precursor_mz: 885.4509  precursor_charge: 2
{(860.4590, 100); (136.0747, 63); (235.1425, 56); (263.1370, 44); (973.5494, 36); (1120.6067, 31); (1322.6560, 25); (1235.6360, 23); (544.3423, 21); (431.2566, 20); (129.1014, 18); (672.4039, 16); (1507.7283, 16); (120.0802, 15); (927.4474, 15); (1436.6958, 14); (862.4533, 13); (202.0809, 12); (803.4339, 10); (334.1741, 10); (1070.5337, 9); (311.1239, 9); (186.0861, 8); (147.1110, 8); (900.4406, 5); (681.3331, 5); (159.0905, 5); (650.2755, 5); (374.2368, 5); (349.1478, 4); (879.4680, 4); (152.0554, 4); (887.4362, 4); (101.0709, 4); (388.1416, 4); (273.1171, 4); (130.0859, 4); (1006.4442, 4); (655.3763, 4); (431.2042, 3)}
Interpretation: VYANSDFIGMQLGGAVK
Est. probability: 99%
Not ruled out: none close
Formula: C79H124N20O24S
Monoisotopic mass: 1768.8818 Da
Matched intensity: 88%
Bond coverage: 13 of 16
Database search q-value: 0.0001
Source protein: Glycerol-3-phosphate dehydrogenase [NAD(P)+] (gpsA, Q9KNT0)
Measured neutral mass: 1768.887 Da
Order not shown by the fragments: V1-Y2, G14-V16
Annotated peaks: 860.46 [y(9)], 136.07 [immonium Y], 235.14 [a(2)], 263.14 [b(2)], 973.55 [y(10)], 1120.61 [y(11)], 1322.66 [y(13)], 1235.64 [y(12)], 544.34 [y(6)], 431.26 [y(5)], 129.10 [y(1)-H2O], 672.40 [y(7)], 1507.73 [y(15)], 120.08 [immonium F], 1436.70 [y(14)], 202.08 [internal NS], 803.43 [y(8)], 334.17 [b(3)], 186.09 [internal AN], 147.11 [y(1)], 650.28 [b(6)], 374.24 [y(4)], 349.15 [internal YAN], 101.07 [immonium Q], 388.14 [internal ANSD], 273.12 [internal ANS], 130.09 [y(1)-NH3], 655.38 [y(7)-NH3]

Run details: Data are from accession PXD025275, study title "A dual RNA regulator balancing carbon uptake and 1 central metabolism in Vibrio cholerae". Species: Vibrio cholerae O1 biovar El Tor str. N16961. Sample conditions: material: cell lysate immunoprecipitate; genotype: wild type with SPA-tagged vcdP over-expression plasmid; treatment: anti-FLAG pull-down; medium: LB; time: mid-log phase. Proteolysis: trypsin. Which instrument and fragmentation? Q Exactive Plus and HCD.